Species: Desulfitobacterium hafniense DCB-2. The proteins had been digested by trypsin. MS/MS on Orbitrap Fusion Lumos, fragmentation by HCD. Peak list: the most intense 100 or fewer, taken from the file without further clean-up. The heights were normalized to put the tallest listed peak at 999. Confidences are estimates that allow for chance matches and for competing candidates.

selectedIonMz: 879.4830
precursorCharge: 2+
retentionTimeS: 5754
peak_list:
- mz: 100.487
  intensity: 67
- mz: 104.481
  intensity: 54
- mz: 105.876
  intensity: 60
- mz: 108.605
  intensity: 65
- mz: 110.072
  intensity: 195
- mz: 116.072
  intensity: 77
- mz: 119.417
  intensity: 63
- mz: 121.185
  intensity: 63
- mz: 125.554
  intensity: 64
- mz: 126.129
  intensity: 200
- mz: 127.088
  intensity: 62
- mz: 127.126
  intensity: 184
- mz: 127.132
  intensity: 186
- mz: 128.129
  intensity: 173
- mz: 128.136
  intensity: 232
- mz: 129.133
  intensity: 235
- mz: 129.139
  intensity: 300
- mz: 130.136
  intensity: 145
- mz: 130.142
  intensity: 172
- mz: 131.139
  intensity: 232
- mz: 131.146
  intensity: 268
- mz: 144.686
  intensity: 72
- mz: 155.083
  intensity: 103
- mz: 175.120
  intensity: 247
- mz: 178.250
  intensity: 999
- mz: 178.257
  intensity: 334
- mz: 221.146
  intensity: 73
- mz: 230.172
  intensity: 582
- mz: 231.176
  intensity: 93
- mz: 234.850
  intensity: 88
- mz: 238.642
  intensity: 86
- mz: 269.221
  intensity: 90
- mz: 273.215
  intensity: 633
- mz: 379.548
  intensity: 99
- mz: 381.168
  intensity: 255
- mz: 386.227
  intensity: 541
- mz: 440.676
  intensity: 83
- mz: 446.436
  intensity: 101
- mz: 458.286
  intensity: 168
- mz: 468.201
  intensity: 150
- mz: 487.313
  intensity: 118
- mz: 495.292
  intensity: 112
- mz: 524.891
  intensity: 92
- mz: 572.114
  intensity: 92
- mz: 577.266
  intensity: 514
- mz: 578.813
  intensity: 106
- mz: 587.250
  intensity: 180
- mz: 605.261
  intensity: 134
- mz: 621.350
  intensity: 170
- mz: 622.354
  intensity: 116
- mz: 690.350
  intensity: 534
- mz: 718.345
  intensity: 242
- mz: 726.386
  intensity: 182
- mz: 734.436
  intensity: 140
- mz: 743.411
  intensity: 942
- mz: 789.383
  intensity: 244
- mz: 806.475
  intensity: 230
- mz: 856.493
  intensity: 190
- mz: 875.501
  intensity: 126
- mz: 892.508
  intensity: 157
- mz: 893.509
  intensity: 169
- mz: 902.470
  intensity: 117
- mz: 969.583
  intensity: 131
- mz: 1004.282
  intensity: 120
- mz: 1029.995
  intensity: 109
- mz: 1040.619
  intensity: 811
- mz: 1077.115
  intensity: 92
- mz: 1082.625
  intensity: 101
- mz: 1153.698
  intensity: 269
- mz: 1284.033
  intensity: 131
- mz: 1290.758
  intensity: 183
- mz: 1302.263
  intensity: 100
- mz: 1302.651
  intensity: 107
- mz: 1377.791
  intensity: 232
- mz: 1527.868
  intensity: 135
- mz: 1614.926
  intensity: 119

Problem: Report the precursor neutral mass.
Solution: Computed: 1756.951 Da. Method: (m/z − 1.00728) × 2.

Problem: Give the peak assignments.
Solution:
175.120  y1 +R
743.411  y7
856.493  y8 +L
969.583  y9 +L
1040.619  y10 +A
1153.698  y11 +I
1290.758  y12 +H
1377.791  y13 +S
381.168  b1 +[TMT6plex]-C[Trioxidation]
468.201  b2 +S
605.261  b3 +H
718.345  b4 +I
789.383  b5 +A
902.470  b6 +L
726.386  y7-NH3
587.250  b3-H2O
577.266  a3
690.350  a4
127.088  PG-CO internal
155.083  PG internal
110.072  immonium H
230.172  tag ion
126.129  reporter
127.126  reporter
127.132  reporter
128.129  reporter
128.136  reporter
129.133  reporter
129.139  reporter
130.136  reporter
130.142  reporter
131.139  reporter
131.146  reporter
231.176  tag ion 13C

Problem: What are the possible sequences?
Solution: [TMT6plex]-C[Trioxidation]SHIALLPGLTAER
Reliability: very likely, 90%

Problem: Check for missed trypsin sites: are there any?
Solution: The peptide contains none.

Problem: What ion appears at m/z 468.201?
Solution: mz=468.201; ion=b2; description=the first 2 residues (CS), charge 1+

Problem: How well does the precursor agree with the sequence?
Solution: With a calculated m/z of 879.4745, the error comes to +9.7 ppm.

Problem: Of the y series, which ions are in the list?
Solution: y1, y7, y8, y9, y10, y11, y12 and y13.